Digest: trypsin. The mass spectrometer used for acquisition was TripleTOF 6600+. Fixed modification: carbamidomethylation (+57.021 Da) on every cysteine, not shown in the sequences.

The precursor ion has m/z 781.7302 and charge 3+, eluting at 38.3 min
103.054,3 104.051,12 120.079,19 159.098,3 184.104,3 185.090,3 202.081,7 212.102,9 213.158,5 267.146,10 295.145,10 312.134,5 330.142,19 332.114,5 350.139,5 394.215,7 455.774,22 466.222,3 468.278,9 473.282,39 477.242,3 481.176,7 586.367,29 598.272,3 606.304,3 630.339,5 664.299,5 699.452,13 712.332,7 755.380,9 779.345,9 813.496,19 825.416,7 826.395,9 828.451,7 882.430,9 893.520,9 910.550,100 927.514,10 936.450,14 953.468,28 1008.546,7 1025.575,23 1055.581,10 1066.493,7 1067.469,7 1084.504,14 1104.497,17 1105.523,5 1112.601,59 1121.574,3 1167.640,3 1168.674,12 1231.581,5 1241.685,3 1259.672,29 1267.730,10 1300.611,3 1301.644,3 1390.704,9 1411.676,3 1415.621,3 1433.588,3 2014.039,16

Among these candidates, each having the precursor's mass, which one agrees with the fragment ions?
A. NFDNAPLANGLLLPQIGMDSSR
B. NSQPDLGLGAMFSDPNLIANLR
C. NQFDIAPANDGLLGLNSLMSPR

It is B, NSQPDLGLGAMFSDPNLIANLR.

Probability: 0.99
Interpreted peaks: 104.051 -> imm. M; 120.079 -> imm. F; 202.081 -> b2; 212.102 -> internal PN; 312.134 -> b3-H2O; 330.142 -> b3; 455.774 -> y8(2+); 473.282 -> y4; 481.176 -> internal MFSD; 586.367 -> y5; 630.339 -> y11(2+); 699.452 -> y6; 712.332 -> b7; 813.496 -> y7; 825.416 -> b8; 882.430 -> b9; 893.520 -> y8-NH3; 910.550 -> y8; 936.450 -> b10-NH3; 953.468 -> b10; 1008.546 -> y9-NH3; 1025.575 -> y9; 1066.493 -> b11-H2O; 1067.469 -> b11-NH3; 1084.504 -> b11; 1112.601 -> y10; 1231.581 -> b12; 1241.685 -> y11-H2O; 1259.672 -> y11; 1300.611 -> b13-H2O; 1390.704 -> y12; 1415.621 -> b14-H2O; 2014.039 -> y19